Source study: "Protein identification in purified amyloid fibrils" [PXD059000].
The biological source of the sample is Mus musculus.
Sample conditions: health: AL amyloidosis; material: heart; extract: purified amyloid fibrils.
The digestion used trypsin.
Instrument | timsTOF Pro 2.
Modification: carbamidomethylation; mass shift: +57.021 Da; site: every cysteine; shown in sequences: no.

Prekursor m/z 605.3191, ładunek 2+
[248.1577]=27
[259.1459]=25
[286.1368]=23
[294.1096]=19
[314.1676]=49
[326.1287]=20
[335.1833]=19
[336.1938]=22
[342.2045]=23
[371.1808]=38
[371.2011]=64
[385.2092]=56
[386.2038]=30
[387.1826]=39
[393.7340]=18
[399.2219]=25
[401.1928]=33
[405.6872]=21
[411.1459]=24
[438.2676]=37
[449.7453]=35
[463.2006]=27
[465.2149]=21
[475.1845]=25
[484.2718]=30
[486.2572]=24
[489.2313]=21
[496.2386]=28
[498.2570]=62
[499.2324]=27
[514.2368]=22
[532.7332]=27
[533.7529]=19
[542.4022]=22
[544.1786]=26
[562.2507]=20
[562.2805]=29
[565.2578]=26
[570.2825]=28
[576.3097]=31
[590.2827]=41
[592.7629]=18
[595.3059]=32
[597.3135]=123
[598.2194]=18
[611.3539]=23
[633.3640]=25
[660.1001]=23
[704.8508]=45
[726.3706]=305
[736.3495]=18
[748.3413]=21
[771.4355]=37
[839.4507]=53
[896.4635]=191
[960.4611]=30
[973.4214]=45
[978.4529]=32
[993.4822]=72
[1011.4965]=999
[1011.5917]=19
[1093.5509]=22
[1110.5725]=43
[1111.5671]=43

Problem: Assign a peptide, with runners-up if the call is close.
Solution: VVDGIEVYSTK
Posterior probability: 99%

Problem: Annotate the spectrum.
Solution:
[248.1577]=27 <y2>
[259.1459]=25 <none>
[286.1368]=23 <internal-DGI>
[294.1096]=19 <none>
[314.1676]=49 <b3>
[326.1287]=20 <none>
[335.1833]=19 <none>
[336.1938]=22 <none>
[342.2045]=23 <none>
[371.1808]=38 <none>
[371.2011]=64 <none>
[385.2092]=56 <none>
[386.2038]=30 <none>
[387.1826]=39 <none>
[393.7340]=18 <none>
[399.2219]=25 <internal-GIEV>
[401.1928]=33 <none>
[405.6872]=21 <none>
[411.1459]=24 <none>
[438.2676]=37 <none>
[449.7453]=35 <none>
[463.2006]=27 <none>
[465.2149]=21 <none>
[475.1845]=25 <none>
[484.2718]=30 <b5>
[486.2572]=24 <none>
[489.2313]=21 <none>
[496.2386]=28 <none>
[498.2570]=62 <y4>
[499.2324]=27 <none>
[514.2368]=22 <none>
[532.7332]=27 <none>
[533.7529]=19 <none>
[542.4022]=22 <none>
[544.1786]=26 <none>
[562.2507]=20 <none>
[562.2805]=29 <none>
[565.2578]=26 <none>
[570.2825]=28 <none>
[576.3097]=31 <none>
[590.2827]=41 <none>
[592.7629]=18 <none>
[595.3059]=32 <b6-H2O>
[597.3135]=123 <y5>
[598.2194]=18 <none>
[611.3539]=23 <none>
[633.3640]=25 <none>
[660.1001]=23 <none>
[704.8508]=45 <none>
[726.3706]=305 <y6>
[736.3495]=18 <none>
[748.3413]=21 <none>
[771.4355]=37 <none>
[839.4507]=53 <y7>
[896.4635]=191 <y8>
[960.4611]=30 <none>
[973.4214]=45 <none>
[978.4529]=32 <none>
[993.4822]=72 <y9-H2O>
[1011.4965]=999 <y9>
[1011.5917]=19 <none>
[1093.5509]=22 <y10-NH3>
[1110.5725]=43 <y10>
[1111.5671]=43 <y10 isotope>

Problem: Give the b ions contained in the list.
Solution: b3 and b5.

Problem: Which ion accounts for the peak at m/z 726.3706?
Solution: m/z 726.3706 is due to y6, that is, the last 6 residues (EVYSTK), charge 1+.

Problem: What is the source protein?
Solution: Inter-alpha-trypsin inhibitor heavy chain H3 (Itih3, Q61704), residues 39 to 49.

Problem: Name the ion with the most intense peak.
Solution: The identity of the m/z 1011.4965 peak is y9: the last 9 residues (DGIEVYSTK), charge 1+.